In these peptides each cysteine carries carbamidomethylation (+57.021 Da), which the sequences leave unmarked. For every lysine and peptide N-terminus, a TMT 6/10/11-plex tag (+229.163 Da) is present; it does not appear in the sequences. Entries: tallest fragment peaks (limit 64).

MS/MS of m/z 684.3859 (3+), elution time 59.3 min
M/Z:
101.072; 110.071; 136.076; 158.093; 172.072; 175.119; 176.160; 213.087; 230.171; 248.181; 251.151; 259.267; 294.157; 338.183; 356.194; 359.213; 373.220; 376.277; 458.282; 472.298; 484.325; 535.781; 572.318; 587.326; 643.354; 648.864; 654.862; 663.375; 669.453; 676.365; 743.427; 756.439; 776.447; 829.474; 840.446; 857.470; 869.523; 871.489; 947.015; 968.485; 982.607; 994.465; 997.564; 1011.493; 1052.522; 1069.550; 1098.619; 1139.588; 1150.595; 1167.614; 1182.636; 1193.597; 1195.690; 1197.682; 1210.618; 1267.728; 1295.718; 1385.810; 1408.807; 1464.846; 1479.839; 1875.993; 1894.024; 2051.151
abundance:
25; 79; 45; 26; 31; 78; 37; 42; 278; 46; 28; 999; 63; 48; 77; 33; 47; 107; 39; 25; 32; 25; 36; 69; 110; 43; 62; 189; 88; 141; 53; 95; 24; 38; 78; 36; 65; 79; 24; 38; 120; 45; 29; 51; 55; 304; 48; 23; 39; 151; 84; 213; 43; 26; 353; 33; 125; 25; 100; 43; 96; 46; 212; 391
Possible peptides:
- EIDRNPDLLIAAQPTR [0.99]
Molecular formula: C86[13C]4H152N25[15N]O28 | Protein's organism: Bacillus subtilis | Neutral mass: 2050.136 Da | Stretches of unproven order: P6-D7, A12-Q13, P14-T15
Fragment assignments: 2051.151 [prec], 1069.550 [b7], 230.171 [tag ion], 1295.718 [b9], 982.607 [y9], 643.354 [y6], 1408.807 [b10], 1479.839 [b11], 756.439 [y7], 1182.636 [b8], 175.119 [y1], 840.446 [b5-NH3], 356.194 [y3-NH3], 587.326 [b3], 869.523 [y8], 1052.522 [b7-NH3], 743.427 [b4], 373.220 [y3], 829.474 [a5], 857.470 [b5], 572.318 [y5], 359.213 [b1], 1267.728 [a9], 158.093 [y1-NH3], 101.072 [imm(Q)], 472.298 [b2]

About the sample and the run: Source species: Bacillus subtilis PY79. Sample details: strain: PY79; material: mature spores; extract: high pH reversed-phase peptide fraction; fraction: 3. Digestion: trypsin. Tandem mass spectra were obtained on Orbitrap Fusion.